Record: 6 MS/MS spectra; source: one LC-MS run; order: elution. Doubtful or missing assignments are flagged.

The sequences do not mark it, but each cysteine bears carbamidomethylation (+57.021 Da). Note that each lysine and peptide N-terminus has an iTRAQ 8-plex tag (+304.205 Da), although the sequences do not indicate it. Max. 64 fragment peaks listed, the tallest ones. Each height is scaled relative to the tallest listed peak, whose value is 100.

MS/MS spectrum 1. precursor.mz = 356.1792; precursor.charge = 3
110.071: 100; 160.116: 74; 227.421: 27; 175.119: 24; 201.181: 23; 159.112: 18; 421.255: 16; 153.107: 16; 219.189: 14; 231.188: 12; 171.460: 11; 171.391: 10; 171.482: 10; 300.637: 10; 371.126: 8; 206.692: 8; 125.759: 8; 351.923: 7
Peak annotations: no ion series assigned
Rank 1: unidentified
Neutral mass: 1065.516 Da

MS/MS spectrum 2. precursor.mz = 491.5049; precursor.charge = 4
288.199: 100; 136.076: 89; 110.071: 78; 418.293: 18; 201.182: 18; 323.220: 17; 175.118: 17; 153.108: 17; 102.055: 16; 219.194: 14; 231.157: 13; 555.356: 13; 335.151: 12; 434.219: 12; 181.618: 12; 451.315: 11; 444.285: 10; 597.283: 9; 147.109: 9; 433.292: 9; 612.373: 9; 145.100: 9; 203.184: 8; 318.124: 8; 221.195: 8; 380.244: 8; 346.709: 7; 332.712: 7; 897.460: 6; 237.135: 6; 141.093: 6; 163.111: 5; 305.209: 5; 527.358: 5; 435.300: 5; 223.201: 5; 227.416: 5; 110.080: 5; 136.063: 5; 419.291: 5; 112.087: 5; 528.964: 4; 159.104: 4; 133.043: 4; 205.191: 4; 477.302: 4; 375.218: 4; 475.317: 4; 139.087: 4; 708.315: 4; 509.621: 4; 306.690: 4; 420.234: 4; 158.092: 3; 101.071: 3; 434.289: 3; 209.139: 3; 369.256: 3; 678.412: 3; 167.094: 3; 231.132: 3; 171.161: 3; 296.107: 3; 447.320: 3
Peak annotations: no ion series assigned
Rank 1: no reliable match
Neutral mass: 1961.990 Da

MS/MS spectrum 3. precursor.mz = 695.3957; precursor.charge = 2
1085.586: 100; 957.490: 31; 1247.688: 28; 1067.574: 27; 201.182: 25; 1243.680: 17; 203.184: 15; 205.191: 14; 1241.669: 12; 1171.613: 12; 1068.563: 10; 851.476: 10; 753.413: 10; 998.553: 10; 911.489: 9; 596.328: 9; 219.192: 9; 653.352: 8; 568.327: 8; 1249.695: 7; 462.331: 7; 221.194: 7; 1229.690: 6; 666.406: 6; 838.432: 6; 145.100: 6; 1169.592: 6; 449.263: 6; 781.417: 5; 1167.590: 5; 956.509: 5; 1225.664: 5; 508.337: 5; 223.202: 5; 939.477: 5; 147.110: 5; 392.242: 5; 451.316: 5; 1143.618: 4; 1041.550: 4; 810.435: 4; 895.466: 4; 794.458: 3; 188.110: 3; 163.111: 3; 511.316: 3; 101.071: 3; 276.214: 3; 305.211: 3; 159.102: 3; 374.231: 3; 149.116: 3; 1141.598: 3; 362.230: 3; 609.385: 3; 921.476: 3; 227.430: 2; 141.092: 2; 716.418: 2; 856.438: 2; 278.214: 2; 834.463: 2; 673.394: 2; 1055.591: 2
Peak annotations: y1 +K at 451.316 | y3 +GT at 609.385 | y6 +NFQ at 998.553 | b1 +S at 392.242 | b3 +NF at 653.352 | b4 +Q at 781.417 | b5 +G at 838.432 | b6 +T at 939.477 | b6-H2O at 921.476 | a4 at 753.413 | a5 at 810.435 | a6 at 911.489 | immonium Q at 101.071 | tag ion at 305.211
Rank 1: SNFQGTK
How sure: 0.60
Lower-ranked matches: none
Neutral mass: 1388.777 Da

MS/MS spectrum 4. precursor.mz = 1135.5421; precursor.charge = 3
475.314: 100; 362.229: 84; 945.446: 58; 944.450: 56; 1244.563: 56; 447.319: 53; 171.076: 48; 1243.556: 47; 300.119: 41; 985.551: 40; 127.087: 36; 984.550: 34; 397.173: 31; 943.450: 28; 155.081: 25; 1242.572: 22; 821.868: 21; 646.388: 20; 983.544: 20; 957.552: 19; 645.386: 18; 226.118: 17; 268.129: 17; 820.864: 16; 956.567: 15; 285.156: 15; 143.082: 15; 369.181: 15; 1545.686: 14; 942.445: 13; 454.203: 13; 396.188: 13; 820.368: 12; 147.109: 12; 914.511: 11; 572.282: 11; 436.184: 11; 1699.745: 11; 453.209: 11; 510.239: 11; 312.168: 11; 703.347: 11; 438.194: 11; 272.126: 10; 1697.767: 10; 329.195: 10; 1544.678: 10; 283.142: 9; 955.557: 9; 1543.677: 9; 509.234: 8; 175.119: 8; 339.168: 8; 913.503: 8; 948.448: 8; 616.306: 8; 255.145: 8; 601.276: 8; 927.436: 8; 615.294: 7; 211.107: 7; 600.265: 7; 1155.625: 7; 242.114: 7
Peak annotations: no ion series assigned
Rank 1: unknown
Neutral mass: 3403.604 Da

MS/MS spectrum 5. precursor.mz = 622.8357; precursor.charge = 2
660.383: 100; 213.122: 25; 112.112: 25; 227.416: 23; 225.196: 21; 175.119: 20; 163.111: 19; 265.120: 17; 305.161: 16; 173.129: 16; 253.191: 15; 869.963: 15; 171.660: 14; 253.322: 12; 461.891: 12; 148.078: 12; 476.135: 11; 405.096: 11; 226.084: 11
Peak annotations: no ion series assigned
Rank 1: none found
Neutral mass: 1243.657 Da

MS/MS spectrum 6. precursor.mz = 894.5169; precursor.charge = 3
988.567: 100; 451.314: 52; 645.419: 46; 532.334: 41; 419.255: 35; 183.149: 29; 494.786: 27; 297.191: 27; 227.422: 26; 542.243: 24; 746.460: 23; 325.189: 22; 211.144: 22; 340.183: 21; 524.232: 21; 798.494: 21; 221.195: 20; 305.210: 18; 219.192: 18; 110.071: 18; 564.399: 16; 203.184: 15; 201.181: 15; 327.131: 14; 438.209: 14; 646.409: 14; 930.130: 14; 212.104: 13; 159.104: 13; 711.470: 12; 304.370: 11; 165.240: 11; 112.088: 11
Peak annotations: y1 +K at 451.314 | y2 +L at 564.399 | y3 +F at 711.470 | y4 +S at 798.494 | b1 +N at 419.255 | b2 +I at 532.334 | b3 +I at 645.419 | b4 +T at 746.460 | b6 +NQ at 988.567 | internal PL-CO at 183.149 | internal PL at 211.144 | internal PLE at 340.183 | internal PLESD at 542.243 | tag ion at 305.210
Rank 1: NIITNQPLESDIVAASFLK
How sure: 0.99
Lower-ranked matches: none
Formula: C107[13C]14H201N29[15N]2O36; Calculated monoisotopic mass: 2680.5261 Da; Mass error: +1.0 ppm; Share of listed intensity explained: 59%; Neutral mass: 2680.529 Da; Residues the ladder does not order: N5-Q6, P7-A15

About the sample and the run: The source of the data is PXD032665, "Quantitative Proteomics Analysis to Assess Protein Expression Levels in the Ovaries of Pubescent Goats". The sample analysed here came from Capra hircus. Conditions of this sample: strain: Anhui white goat; material: ovary; itraq mix: prepubertal and pubertal ovaries. The digestion used trypsin. The data come from Q Exactive HF.